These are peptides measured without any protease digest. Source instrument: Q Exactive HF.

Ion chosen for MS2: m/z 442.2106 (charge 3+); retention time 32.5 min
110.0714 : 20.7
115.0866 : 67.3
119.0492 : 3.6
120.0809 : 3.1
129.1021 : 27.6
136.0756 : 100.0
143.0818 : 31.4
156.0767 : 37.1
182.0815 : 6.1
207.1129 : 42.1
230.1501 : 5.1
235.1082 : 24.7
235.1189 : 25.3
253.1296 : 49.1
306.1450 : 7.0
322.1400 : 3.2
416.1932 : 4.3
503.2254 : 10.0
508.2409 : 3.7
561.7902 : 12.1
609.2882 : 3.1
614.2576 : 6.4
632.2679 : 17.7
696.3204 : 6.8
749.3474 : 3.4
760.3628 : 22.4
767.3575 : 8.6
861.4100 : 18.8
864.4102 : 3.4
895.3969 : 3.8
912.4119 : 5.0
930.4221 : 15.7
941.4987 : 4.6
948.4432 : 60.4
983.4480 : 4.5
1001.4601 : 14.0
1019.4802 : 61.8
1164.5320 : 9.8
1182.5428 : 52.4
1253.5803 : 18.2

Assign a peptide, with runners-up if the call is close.
AAYASTKESYPH (prob. 99%)

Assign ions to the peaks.
ion	m/z
y_1	156.0767
y_2	253.1296
y_3	416.1932
y_4	503.2254
y_5	632.2679
y_6	760.3628
y_7	861.4100
y_8	948.4432
y_9	1019.4802
y_10	1182.5428
y_11	1253.5803
b_2	143.0818
b_3	306.1450
y_2-H2O	235.1189
y_5-H2O	614.2576
y_9-H2O	1001.4601
y_10-H2O	1164.5320
a_2	115.0866
int AY-CO	207.1129
int TK	230.1501
int AY	235.1082
int YAS	322.1400
int KESY	508.2409
imm. H	110.0714
imm. Y	136.0756